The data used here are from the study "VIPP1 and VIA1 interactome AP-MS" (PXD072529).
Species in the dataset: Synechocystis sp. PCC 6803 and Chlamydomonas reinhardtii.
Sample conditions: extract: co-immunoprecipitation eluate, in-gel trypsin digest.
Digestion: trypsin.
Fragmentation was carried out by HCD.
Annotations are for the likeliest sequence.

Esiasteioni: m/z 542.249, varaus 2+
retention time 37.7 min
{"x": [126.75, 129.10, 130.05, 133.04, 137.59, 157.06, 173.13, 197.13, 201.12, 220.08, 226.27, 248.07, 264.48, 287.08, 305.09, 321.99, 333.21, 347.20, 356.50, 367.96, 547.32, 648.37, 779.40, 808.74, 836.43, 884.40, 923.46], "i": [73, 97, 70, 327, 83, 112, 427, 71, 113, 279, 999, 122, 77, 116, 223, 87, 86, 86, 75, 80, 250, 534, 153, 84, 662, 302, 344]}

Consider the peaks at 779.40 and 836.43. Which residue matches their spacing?
The gap amounts to 57.03; the matching residue is glycine (G) at residue mass 57.02.

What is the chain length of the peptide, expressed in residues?
10 residues in total.

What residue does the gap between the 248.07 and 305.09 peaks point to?
The match is glycine (G): gap 57.02, residue mass 57.02.

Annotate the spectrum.
347.20 (y3 +TAR), 547.32 (y5 +SL), 648.37 (y6 +T), 779.40 (y7 +M), 836.43 (y8 +G), 923.46 (y9 +S), 248.07 (b2 +C(cam)S), 305.09 (b3 +G), 287.08 (b3-H2O), 133.04 (a1), 220.08 (a2), 173.13 (internal SL-CO), 201.12 (internal SL)

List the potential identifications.
C(cam)SGMTSLTAR, probability 99%

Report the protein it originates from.
TROVE domain-containing protein (CHLRE_17g726850v5, A0A2K3CQP7, Chlamydomonas reinhardtii), residues 650 to 659; number of other genes with the same peptide: 1.

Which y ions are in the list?
y3, y5, y6, y7, y8 and y9.

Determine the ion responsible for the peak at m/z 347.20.
mz=347.20; ion=y3; description=the last 3 residues (TAR), charge 1+